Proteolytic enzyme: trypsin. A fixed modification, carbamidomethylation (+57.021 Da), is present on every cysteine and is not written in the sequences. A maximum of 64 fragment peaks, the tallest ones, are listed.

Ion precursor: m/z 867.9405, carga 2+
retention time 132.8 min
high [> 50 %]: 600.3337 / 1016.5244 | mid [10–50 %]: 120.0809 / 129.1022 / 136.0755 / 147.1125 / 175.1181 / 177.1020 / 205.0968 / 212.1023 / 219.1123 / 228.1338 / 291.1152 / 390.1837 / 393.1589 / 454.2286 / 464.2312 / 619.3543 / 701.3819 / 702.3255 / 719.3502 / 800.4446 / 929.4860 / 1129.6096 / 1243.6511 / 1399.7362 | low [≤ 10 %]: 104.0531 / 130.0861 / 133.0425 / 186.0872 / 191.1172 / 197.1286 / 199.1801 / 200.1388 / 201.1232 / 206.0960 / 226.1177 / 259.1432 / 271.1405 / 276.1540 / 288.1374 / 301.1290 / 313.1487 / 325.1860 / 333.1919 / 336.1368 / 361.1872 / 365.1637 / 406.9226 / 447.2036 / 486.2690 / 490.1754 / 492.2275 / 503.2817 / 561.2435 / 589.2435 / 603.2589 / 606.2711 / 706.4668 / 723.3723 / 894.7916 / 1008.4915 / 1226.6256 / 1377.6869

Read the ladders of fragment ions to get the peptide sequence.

The precursor at m/z 867.9405, charge 2+, has a neutral mass of 1733.866 Da.

Reading from the C-terminal end, the y series starts at water plus a proton (19.018):
y1 147.1125: +128.0947 = K
y2 276.1540: +129.0415 = E
y4 503.2817: +227.1277 = tentatively A + R, or L/I + N, or Q + V, order unknown
y5 600.3337: +97.0520 = P
y6 701.3819: +101.0482 = T
y8 929.4860: +228.1041 = tentatively D + L/I, or E + V, or M + P, or N + N, order unknown
y9 1016.5244: +87.0384 = S
y10 1129.6096: +113.0852 = L/I
y11 1243.6511: +114.0415 = N
y 1399.7362: +156.0851 = tentatively R, or G + V, order unknown
What is left from the last y ion to MH+: 335.14 = a gap (residues unknown)

In the b series, reading runs from the N-terminus and begins at a proton (1.007):
b2 205.0968: +204.0895 = tentatively F + G, order unknown
b3 336.1368: +131.0400 = M
b4 393.1589: +57.0221 = G
b5 492.2275: +99.0686 = V
b6 606.2711: +114.0436 = N
b7 719.3502: +113.0791 = L/I

What the steps support is <204.0895>MGVNLS<228.1041>TP<227.1277>EK; they leave the rest open. I and L are not distinguished.

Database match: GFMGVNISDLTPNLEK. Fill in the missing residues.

The gap of 204.0895 is GF, calculated 204.090.
The gap of 228.1041 is DL, calculated 228.111.
The gap of 227.1277 is NL, calculated 227.127.
Whole peptide: calculated 1733.866 Da, measured 1733.866.

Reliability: 99%
Peak labels: y5 (600.3337), y9 (1016.5244), y11 (1243.6511), y6 (701.3819), Imm-F (120.0809), y10 (1129.6096), y8 (929.4860), b4 (393.1589), a5 (464.2312), y13 (1399.7362), a2 (177.1020), int(PN) (212.1023), y1-H2O (129.1022), b2 (205.0968), b7 (719.3502), b7-NH3 (702.3255), int(PNLE) (454.2286), y1 (147.1125), int(NI) (228.1338), y1-NH3 (130.0861), Imm-M (104.0531), b3 (336.1368), int(IS) (201.1232), int(NI-CO) (200.1388), int(GVN) (271.1405), b6-NH3 (589.2435), y11-NH3 (1226.6256), a4 (365.1637), b5 (492.2275), y2 (276.1540), int(MGV) (288.1374), int(TPN) (313.1487), y4 (503.2817), b6 (606.2711), int(PNL) (325.1860)